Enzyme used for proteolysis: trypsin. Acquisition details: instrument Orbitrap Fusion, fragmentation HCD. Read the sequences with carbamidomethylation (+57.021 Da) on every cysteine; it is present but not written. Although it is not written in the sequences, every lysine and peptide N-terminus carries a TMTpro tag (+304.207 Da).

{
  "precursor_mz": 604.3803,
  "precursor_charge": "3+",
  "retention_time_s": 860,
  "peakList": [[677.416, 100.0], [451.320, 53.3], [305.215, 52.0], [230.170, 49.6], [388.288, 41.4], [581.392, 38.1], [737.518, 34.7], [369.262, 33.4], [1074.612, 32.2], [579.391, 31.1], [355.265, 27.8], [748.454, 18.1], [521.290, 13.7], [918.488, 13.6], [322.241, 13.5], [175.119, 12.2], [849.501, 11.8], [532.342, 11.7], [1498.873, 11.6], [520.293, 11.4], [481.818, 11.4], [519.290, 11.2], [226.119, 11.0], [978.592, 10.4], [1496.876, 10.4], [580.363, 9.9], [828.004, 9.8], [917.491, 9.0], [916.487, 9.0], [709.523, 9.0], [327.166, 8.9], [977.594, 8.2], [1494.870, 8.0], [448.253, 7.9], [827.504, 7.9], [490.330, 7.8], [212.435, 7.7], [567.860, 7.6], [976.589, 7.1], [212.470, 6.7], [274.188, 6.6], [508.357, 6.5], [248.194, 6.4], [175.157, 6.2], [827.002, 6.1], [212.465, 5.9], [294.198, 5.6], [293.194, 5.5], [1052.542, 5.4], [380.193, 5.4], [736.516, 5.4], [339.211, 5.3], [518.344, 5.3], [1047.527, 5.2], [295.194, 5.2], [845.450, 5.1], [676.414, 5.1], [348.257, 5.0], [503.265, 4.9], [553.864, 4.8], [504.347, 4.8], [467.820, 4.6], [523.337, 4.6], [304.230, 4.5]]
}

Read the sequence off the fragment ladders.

Precursor at m/z 604.3803 and 3+, hence neutral mass 1810.119 Da.

y-ion series, C-terminus onward, starting at 19.018 (water plus a proton):
y1 451.320: +432.302 = K(+304.21)
y2 580.363: +129.043 = E
y3 677.416: +97.053 = P
y4 748.454: +71.038 = A
y5 849.501: +101.047 = T
y7 1074.612: +225.111 = perhaps P + Q (order unknown)
Interval from the last y ion to the full peptide (MH+): 736.51 = K(+304.21) with the terminal +304.21

These steps get as far as K<gap 225.111>TAPEK, leaving the gaps open.

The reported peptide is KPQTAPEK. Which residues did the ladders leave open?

Gap 225.111 -> PQ (225.111)
Peptide mass: 1810.113 Da (calculated).

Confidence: firm, 99%
What each peak is: 305.215: cleaved tag | 327.166: PQT internal | 339.211: y3++ | 369.262: b1++ | 451.320: y1+ | 481.818: b3++ | 523.337: b4-H2O++ | 532.342: b4++ | 567.860: b5++ | 580.363: y2+ | 677.416: y3+ | 709.523: a1+ | 737.518: b1+ | 748.454: y4+ | 849.501: y5+ | 1074.612: y7+